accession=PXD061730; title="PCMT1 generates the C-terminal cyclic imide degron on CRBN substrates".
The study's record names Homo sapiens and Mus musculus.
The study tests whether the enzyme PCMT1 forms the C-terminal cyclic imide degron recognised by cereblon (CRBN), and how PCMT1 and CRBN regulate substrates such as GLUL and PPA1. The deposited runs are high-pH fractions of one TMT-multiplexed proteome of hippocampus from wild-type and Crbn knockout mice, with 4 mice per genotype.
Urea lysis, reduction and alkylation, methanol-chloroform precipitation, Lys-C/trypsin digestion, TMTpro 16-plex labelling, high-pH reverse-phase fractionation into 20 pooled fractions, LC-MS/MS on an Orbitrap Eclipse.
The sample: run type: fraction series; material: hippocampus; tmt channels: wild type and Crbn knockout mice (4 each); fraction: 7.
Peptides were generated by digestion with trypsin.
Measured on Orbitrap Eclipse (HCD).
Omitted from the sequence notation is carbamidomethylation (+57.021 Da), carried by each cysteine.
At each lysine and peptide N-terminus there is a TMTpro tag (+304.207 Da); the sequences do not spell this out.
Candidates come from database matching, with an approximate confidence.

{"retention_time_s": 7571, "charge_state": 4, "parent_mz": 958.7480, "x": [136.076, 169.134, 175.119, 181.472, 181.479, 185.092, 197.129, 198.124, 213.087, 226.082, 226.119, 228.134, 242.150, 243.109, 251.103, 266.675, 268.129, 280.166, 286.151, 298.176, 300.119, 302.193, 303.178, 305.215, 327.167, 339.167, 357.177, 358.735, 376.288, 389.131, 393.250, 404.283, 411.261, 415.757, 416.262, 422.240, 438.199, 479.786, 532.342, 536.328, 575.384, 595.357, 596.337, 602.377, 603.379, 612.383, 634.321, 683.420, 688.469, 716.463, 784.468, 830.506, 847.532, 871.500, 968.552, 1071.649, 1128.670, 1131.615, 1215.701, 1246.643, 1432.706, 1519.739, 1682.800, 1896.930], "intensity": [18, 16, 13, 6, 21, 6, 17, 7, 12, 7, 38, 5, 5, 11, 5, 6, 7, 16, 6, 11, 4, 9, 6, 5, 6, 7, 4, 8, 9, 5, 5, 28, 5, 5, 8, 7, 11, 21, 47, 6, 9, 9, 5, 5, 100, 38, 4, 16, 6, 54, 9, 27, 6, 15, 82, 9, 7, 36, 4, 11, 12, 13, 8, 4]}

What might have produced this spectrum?
1) VQAINQLGSSPDPQPVTLYSGEDYPSTAPVIQR | 0.99

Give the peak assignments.
136.076 (imm(Y)), 169.134 (internal PV-CO), 175.119 (y1), 185.092 (internal SP), 197.129 (internal PV), 198.124 (internal PQ-CO), 213.087 (internal PD), 226.119 (internal PQ), 228.134 (internal IN), 242.150 (internal QL), 243.109 (internal NQ), 251.103 (internal YS), 280.166 (internal PVT-H2O), 286.151 (y2-NH3), 298.176 (internal PVT), 300.119 (internal SPD), 303.178 (y2), 305.215 (tag ion), 357.177 (internal PSTA), 376.288 (a1), 389.131 (internal SGED), 404.283 (b1), 411.261 (internal PVTL), 416.262 (y3), 422.240 (internal PQPV), 438.199 (internal PDPQ), 532.342 (b2), 575.384 (a3), 595.357 (y5-NH3), 603.379 (b3), 612.383 (y5), 634.321 (internal PDPQPV), 683.420 (y6), 688.469 (a4), 716.463 (b4), 784.468 (y7), 830.506 (b5), 871.500 (y8), 968.552 (y9), 1071.649 (b7), 1128.670 (b8), 1131.615 (y10), 1215.701 (b9), 1246.643 (y11), 1432.706 (y13), 1519.739 (y14), 1682.800 (y15), 1896.930 (y17)